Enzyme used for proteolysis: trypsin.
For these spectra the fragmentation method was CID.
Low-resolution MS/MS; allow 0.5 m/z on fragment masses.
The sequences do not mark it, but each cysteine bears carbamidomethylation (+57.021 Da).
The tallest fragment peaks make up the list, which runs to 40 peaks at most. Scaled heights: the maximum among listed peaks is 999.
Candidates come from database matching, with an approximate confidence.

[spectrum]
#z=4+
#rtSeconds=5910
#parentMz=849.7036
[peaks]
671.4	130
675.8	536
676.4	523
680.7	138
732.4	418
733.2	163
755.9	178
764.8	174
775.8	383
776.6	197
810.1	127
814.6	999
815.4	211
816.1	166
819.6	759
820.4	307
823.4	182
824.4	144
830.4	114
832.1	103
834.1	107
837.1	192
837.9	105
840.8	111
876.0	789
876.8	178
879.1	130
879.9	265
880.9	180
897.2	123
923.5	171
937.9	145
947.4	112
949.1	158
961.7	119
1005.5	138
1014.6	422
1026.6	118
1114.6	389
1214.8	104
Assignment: WGIVSAGLIANDFTTVLSSLPSSEHQVVAVAAR
How sure: probable, 90%
Other possibilities: -
Modified residues: none; Precursor mass error: -0.9 ppm; Matched intensity: 44%; Cleavages seen: 7 of 32; Order not fixed by the main ion series: W1-G7, A10-F13, T14-V16, L20-R33
Explained peaks:
  671.4 b(7)
  732.4 y(14)^2
  775.8 y(15)^2
  814.6 b(16)-H2O^2
  819.6 y(16)^2
  823.4 b(16)^2
  834.1 y(24)^3
  876.0 y(17)^2
  879.9 b(17)^2
  923.5 b(18)^2
  1026.6 y(20)^2
  1214.8 y(23)^2 or b(24)-H2O^2